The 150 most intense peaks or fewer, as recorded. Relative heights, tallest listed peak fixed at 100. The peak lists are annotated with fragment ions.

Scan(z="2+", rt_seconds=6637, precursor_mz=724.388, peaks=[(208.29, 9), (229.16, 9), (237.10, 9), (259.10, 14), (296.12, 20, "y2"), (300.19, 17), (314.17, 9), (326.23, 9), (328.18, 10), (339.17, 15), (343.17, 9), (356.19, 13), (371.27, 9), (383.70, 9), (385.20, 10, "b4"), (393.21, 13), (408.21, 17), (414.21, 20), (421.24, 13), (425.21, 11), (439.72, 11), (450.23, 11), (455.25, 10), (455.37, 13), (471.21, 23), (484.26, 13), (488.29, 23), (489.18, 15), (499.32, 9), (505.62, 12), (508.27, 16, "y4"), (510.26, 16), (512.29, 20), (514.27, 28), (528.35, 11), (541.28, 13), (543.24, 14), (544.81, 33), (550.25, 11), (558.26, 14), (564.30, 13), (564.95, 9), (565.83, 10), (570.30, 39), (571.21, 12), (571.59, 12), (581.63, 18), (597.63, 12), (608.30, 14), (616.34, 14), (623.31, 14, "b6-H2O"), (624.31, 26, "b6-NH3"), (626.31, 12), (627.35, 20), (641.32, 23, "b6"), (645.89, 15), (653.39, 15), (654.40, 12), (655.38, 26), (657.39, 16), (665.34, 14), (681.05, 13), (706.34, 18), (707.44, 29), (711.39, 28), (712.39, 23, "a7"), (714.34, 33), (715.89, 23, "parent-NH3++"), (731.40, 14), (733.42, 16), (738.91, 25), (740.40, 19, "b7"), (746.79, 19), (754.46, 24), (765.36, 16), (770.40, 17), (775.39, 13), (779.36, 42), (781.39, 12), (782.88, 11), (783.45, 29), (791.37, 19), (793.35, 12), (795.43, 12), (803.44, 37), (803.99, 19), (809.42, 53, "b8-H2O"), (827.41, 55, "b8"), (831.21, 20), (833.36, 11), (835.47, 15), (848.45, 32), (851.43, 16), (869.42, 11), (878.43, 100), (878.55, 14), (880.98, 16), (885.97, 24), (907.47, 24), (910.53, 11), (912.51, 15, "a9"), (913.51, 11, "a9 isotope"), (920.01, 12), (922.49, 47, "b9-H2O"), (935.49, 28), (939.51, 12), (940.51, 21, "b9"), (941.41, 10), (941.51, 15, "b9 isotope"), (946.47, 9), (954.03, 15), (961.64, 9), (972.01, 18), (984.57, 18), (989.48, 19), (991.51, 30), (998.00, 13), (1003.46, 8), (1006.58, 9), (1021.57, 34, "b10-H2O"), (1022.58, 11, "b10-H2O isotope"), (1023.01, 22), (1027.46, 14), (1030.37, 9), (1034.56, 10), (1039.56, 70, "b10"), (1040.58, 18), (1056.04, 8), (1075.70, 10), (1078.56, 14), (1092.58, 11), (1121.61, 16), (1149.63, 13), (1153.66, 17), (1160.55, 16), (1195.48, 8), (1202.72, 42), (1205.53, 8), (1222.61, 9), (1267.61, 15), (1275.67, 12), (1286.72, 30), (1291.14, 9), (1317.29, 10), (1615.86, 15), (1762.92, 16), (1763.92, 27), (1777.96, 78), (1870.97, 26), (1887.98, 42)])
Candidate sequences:
  GIDVQQVSLVINY | confident, 99%
Elemental formula: C65H106N16O21; Intensity explained: 18%; Bond coverage: 7 of 12; Measured neutral mass: 1446.761 Da

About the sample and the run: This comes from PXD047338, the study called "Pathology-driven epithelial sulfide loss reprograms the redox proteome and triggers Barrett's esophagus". organism=Homo sapiens. Experimental condition: material: esophageal biopsy. Enzyme: trypsin. Source instrument: timsTOF Pro 2.